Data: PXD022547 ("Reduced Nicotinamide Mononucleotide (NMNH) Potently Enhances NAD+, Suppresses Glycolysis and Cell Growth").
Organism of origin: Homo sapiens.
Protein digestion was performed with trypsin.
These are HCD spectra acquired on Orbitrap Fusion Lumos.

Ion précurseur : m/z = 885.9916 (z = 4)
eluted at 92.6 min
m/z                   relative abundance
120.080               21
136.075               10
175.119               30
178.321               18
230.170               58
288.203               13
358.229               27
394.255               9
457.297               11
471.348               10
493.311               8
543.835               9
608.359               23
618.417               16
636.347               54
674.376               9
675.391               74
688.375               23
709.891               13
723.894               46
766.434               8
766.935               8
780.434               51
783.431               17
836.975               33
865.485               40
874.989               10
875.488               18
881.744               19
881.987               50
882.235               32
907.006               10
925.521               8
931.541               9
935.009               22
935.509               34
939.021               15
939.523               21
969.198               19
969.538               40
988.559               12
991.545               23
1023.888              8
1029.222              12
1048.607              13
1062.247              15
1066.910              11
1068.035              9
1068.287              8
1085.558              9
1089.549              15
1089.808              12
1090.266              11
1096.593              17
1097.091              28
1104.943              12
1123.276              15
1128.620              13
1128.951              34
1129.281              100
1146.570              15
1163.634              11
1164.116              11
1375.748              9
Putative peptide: [TMT6plex]-QVGNK[TMT6plex]TEC[Carbamidomethyl]ALLGFVTDLK[TMT6plex]QDYQAVR [firm]
Calculated monoisotopic mass: 3539.9379 Da | Explained intensity: 66% | Cleavages seen: 15 of 24 | Protein match: Plasma membrane calcium-transporting ATPase 4 (ATP2B4, P23634) | Protein positions: 530-554 | Measured neutral mass: 3539.937 Da
Peaks accounted for: 675.391 -> y9++; 230.170 -> tag ion; 636.347 -> y5+; 780.434 -> b10++; 881.987 -> p-NH3++++ isotope; 723.894 -> b9++; 865.485 -> b12++; 969.538 -> b20+++ isotope; 935.509 -> y14++ isotope; 836.975 -> b11++; 882.235 -> p-NH3++++ 2nd isotope; 175.119 -> y1+; 1097.091 -> b16++ isotope; 358.229 -> b1+; 991.545 -> y15++; 688.375 -> b8++; 608.359 -> b7++; 935.009 -> y14++; 939.523 -> b13++ isotope; 120.080 -> immonium F; 969.198 -> b20+++; 881.744 -> p-NH3++++; 783.431 -> y11++; 1096.593 -> b16++; 939.021 -> b13++; 988.559 -> b14++; 1163.634 -> y18++; 457.297 -> b2+; 136.075 -> immonium Y; 471.348 -> int LK[TMT6plex]; 1375.748 -> b8+; 543.835 -> b6++; 493.311 -> b5++